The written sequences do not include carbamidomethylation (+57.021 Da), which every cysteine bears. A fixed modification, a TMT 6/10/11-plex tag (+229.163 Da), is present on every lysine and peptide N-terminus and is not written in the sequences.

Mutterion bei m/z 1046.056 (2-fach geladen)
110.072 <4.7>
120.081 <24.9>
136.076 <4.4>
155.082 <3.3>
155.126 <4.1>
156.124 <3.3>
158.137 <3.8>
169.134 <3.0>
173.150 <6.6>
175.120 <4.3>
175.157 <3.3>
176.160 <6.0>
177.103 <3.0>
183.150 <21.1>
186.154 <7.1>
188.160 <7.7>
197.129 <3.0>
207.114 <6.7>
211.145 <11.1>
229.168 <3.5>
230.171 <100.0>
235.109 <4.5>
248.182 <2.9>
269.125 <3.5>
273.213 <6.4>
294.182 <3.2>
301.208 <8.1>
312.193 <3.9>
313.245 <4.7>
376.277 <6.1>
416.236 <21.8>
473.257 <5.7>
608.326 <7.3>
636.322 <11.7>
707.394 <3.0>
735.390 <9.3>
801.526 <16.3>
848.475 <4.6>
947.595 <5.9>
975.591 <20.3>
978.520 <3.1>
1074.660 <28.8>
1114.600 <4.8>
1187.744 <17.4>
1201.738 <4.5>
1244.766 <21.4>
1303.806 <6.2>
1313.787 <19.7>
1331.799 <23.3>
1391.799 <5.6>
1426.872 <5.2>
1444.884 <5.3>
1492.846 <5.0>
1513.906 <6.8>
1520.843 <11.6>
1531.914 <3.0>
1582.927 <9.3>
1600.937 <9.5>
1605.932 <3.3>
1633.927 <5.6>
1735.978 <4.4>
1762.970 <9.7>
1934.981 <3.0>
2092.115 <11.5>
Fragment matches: cleaved tag = 230.17, immonium F = 120.08, b2+ = 416.24, b4+ = 636.32, b10+ = 1520.84, b12+ = 1762.97, b5+ = 735.39, b1+ = 301.21, a4+ = 608.33, a1+ = 273.21, b3+ = 473.26, b11+ = 1633.93, b9+ = 1391.80, a10+ = 1492.85, y7+ = 1114.60, b6+ = 848.48, immonium Y = 136.08, a11+ = 1605.93, a5+ = 707.39
Suggested sequence: ADGYVLEGKELEFY
Posterior probability: 0.99
Calculated mass: 2090.0978 Da
Intensity explained: 41%
Bonds covered: 11 of 13
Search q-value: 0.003
Protein match: Small ribosomal subunit protein eS8 (RPS8, P62241)
Position in protein: 185-198
Cleavage: one end was not made by the enzyme
Residues whose order the peaks leave open: G8-K9, F13-Y14

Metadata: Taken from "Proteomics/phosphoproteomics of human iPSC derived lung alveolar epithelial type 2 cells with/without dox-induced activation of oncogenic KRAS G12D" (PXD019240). The sample was sourced from Homo sapiens. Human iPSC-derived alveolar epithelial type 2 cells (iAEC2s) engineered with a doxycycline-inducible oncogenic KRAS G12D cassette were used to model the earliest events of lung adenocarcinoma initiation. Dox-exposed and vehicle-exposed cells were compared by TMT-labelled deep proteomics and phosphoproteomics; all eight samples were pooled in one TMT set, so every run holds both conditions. Sample details: strain: iPSC line with NKX2-1 GFP and SFTPC tdTomato reporters; material: iPSC-derived alveolar epithelial type 2 cells; genotype: doxycycline-inducible KRAS G12D in AAVS1; extract: whole proteome; tmt mix: doxycycline vs vehicle. The peptides come from proteins digested with trypsin. Measured on Q Exactive HF-X. These are deconvoluted peaks, so an ion of higher charge, the precursor included, can appear at its 1+ m/z.